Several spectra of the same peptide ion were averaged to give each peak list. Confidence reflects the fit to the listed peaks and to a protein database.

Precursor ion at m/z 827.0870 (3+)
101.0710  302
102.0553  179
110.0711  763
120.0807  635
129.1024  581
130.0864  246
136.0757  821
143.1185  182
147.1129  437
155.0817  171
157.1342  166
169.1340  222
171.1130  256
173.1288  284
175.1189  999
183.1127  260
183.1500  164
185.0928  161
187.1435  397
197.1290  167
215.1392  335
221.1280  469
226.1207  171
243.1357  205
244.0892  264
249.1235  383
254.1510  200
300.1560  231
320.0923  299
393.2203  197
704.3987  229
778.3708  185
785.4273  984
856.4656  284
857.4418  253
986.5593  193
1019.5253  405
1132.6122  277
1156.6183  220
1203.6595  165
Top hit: TFLSEDQVDQLALYAPQATVNR (highly likely, 90%)
Modified residues: none | Chemical formula: C109H171N29O37 | Calculated monoisotopic mass: 2478.2391 Da | Explained intensity: 49%
Assigned peaks:
101.0710  302 "Q immonium"
102.0553  179 "E immonium"
110.0711  763 "n/a"
120.0807  635 "F immonium"
129.1024  581 "n/a"
130.0864  246 "n/a"
136.0757  821 "Y immonium"
143.1185  182 "n/a"
147.1129  437 "n/a"
155.0817  171 "n/a"
157.1342  166 "n/a"
169.1340  222 "n/a"
171.1130  256 "n/a"
173.1288  284 "n/a"
175.1189  999 "y1"
183.1127  260 "n/a"
183.1500  164 "n/a"
185.0928  161 "n/a"
187.1435  397 "n/a"
197.1290  167 "n/a"
215.1392  335 "n/a"
221.1280  469 "a2"
226.1207  171 "internal PQ"
243.1357  205 "n/a"
244.0892  264 "internal DQ"
249.1235  383 "b2"
254.1510  200 "n/a"
300.1560  231 "n/a"
320.0923  299 "n/a"
393.2203  197 "y7++"
704.3987  229 "n/a"
778.3708  185 "n/a"
785.4273  984 "y7"
856.4656  284 "y8"
857.4418  253 "n/a"
986.5593  193 "n/a"
1019.5253  405 "y9"
1132.6122  277 "y10"
1156.6183  220 "n/a"
1203.6595  165 "y11"

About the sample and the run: The biological material was derived from Escherichia coli. Ion dissociation was performed by HCD.